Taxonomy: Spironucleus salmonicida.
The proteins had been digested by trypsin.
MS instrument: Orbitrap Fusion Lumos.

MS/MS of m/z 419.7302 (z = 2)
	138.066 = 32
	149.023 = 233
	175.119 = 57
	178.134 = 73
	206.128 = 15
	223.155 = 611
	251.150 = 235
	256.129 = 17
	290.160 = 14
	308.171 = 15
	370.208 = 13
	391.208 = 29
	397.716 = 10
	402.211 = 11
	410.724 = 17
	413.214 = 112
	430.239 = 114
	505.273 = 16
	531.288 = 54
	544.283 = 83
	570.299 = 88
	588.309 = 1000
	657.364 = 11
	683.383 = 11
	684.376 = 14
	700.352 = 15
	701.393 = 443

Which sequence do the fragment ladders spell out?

A precursor at m/z 419.7302 with charge 2+ means a neutral mass of 837.446 Da.

We read the y series from the C-terminus, starting from water plus a proton (19.018):
y1 175.119: +156.101 = R
y ion 430.239: +255.120 = unidentified residues
y ion 531.288: +101.049 = T
y ion 588.309: +57.021 = G
y ion 701.393: +113.084 = L/I
The whole peptide (MH+) lies 137.06 above the last y ion, matching H

b ladder (N-terminus first), start = proton (1.007):
b2 251.150: +250.143 = a gap (could be H + L/I, in either order)
b3 308.171: +57.021 = G

The steps fix HLGT(255.120 Da)R, where a mass stands for residues that they leave open. L is written for L/I.

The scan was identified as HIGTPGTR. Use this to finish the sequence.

- PGT: calculated 255.122, observed 255.120
Total: 837.446 Da calculated, 837.446 Da from the precursor.

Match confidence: high
Peak annotations: 175.119 y1+, 223.155 a2+, 251.150 b2+, 256.129 internal GTP, 290.160 b3-H2O+, 308.171 b3+, 391.208 b4-H2O+, 410.724 p-H2O++, 413.214 y4-NH3+, 430.239 y4+, 531.288 y5+, 570.299 y6-H2O+, 588.309 y6+, 683.383 y7-H2O+, 701.393 y7+